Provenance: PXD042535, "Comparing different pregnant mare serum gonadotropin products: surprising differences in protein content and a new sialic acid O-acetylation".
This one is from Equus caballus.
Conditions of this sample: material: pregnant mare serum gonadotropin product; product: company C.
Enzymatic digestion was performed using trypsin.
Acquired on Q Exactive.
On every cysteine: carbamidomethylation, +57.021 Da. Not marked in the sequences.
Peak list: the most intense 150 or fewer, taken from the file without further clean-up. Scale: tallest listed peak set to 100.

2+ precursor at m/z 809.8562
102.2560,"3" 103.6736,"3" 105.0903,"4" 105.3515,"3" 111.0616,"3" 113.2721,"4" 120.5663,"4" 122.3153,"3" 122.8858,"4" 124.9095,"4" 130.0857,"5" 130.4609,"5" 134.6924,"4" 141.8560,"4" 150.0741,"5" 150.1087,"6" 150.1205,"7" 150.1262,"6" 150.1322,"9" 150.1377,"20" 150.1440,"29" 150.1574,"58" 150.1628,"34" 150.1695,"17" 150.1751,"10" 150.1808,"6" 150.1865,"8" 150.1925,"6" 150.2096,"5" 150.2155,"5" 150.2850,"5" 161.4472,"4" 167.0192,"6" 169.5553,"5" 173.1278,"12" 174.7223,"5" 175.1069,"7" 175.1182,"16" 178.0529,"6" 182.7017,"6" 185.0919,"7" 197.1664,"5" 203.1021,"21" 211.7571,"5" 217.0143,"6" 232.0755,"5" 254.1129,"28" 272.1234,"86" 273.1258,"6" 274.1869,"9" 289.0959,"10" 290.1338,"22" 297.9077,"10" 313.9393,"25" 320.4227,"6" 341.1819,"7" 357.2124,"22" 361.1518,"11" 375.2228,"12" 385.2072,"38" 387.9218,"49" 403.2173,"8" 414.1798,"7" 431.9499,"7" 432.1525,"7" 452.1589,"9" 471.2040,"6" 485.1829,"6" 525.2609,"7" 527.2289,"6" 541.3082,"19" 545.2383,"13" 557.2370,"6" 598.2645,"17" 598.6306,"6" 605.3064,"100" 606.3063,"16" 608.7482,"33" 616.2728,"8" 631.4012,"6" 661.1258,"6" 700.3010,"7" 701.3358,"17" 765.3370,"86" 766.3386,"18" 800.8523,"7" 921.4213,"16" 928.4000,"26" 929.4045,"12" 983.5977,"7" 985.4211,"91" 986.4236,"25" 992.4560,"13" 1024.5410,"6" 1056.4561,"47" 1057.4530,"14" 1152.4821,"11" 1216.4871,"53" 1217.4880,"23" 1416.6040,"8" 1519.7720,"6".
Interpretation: TTSICAGYCPSM(ox)VR, 0.80 / TTSICAGYCP(ox)SMVR, 0.15
Species: Equus caballus; Neutral mass: 1617.698 Da
Ions assigned, assuming the first: 175.1182 y1, 274.1869 y2, 605.3064 y5, 765.3370 y6, 928.4000 y7, 985.4211 y8, 1056.4561 y9, 1216.4871 y10, 608.7482 y10++, 1416.6040 y12, 203.1021 b2, 290.1338 b3, 403.2173 b4, 541.3082 y5-CH4SO, 701.3358 y6-CH4SO, 921.4213 y8-CH4SO, 992.4560 y9-CH4SO, 185.0919 b2-H2O, 272.1234 b3-H2O, 385.2072 b4-H2O, 545.2383 b5-H2O, 616.2728 b6-H2O, 175.1069 a2, 375.2228 a4, 800.8523 precursor-H2O++, 232.0755 internal-CA, 289.0959 internal-CAG, 361.1518 internal-SIC, 452.1589 internal-CAGY, 273.1258 b3-H2O isotope, 606.3063 y5 isotope, 766.3386 y6 isotope, 929.4045 y7 isotope, 986.4236 y8 isotope, 1057.4530 y9 isotope, 1217.4880 y10 isotope